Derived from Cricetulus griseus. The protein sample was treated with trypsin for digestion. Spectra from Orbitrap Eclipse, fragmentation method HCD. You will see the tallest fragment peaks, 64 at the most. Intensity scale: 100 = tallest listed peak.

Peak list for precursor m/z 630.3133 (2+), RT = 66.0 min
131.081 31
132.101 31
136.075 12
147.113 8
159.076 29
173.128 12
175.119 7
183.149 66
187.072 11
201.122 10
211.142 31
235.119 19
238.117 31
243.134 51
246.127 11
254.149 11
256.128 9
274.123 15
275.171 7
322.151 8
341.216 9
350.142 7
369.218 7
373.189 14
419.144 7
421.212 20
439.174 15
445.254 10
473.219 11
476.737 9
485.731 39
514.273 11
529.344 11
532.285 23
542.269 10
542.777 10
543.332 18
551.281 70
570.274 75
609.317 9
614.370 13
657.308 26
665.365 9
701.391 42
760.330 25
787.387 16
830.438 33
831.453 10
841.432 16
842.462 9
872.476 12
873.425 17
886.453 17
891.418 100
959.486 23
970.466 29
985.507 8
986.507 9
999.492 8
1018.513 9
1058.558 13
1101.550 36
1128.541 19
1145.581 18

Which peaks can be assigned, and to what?
y1+ +L 132.101, y4+ +PDE 473.219, y5+ +P 570.274, y6+ +S 657.308, y8+ +PH 891.418, y10+ +PL 1101.550, y10++ 551.281, b2+ +AS 159.076, b3+ +P 256.128, b4+ +L 369.218, b10+ 999.492, b11+ +E 1128.541, y2-H2O+ 243.134, y9-H2O+ 986.507, y10-H2O++ 542.269, b3-H2O+ 238.117, a2+ 131.081, a4+ 341.216, int. PL-CO 183.149, int. PL 211.142, int. PH 235.119, int. PHS 322.151, int. PLPH 445.254, int. PLPHS 532.285

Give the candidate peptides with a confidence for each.
1. ASPLPHSPPDEL - high, 99%

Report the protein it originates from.
Protein canopy homolog 3 (Cnpy3, A0A061IPQ3), residues 263 to 274 (other genes whose proteins hold it: 1).

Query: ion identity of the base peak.
The ion y8+ gives the peak at m/z 891.418; it corresponds to the last 8 residues (PHSPPDEL), charge 1+.